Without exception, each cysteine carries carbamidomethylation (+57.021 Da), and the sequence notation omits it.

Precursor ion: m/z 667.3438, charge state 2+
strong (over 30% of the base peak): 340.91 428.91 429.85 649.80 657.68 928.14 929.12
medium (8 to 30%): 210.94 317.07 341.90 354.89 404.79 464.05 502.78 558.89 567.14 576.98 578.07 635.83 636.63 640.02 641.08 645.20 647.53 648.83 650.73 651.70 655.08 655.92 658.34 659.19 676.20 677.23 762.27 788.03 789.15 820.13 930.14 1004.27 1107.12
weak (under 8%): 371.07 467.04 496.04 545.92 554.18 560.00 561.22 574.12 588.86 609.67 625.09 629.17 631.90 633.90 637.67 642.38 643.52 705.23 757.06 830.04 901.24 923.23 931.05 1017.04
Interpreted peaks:
317.07,y3 +AAR
464.05,y4 +M(ox)
576.98,y5 +L
676.20,y6 +V
496.04,y9++ +DTV
757.06,b8
640.02,b7-H2O
578.07,y5 isotope
Possible sequences: {"GVDADTVVLM(ox)AAR": 0.99}
Mods: oxidation on M10
Theoretical neutral mass: 1332.6708 Da
Share of listed intensity explained: 11%
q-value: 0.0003
Residues the ladder does not order: G1-A4, D5-V7, A11-R13

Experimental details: Cleaved with trypsin. Fragmentation mode: CID. Expect fragment mass errors of up to 0.5 m/z.